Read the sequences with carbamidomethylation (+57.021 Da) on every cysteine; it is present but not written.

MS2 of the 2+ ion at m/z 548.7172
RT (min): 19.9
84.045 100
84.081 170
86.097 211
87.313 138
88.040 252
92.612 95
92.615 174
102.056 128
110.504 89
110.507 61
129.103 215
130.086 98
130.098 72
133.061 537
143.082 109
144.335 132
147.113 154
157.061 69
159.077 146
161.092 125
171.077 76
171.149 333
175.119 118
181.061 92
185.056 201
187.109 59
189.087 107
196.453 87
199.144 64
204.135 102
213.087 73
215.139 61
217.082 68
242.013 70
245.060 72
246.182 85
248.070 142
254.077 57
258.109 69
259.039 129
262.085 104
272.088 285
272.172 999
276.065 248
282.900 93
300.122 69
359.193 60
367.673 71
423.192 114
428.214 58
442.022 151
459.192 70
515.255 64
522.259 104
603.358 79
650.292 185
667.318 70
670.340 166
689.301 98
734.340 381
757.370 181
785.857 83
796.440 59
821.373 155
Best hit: DCSPDVM(ox)EK [0.99]
PTMs: oxidation on M7 | Formula: C42H69N11O19S2 | Calculated mass: 1095.4213 Da | Precursor error: -1.3 ppm | Matched intensity: 30% | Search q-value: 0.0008 | Species: Sparus aurata
Fragment matches: 147.11 = y1, 423.19 = y3, 522.26 = y4, 734.34 = y6, 367.67 = y6(2+), 821.37 = y7, 276.07 = b2, 129.10 = y1-H2O, 130.09 = y1-NH3, 359.19 = y3-CH4SO, 670.34 = y6-CH4SO, 757.37 = y7-CH4SO, 88.04 = a1, 248.07 = a2, 84.05 = imm(E-H2O), 84.08 = imm(K-NH3), 102.06 = imm(E)

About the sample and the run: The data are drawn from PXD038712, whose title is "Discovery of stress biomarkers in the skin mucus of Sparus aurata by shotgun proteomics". The sample under study is from Sparus aurata. Sample conditions: material: skin mucus; treatment: repeated net-handling. Enzyme: trypsin. Tandem mass spectra were obtained on Q Exactive.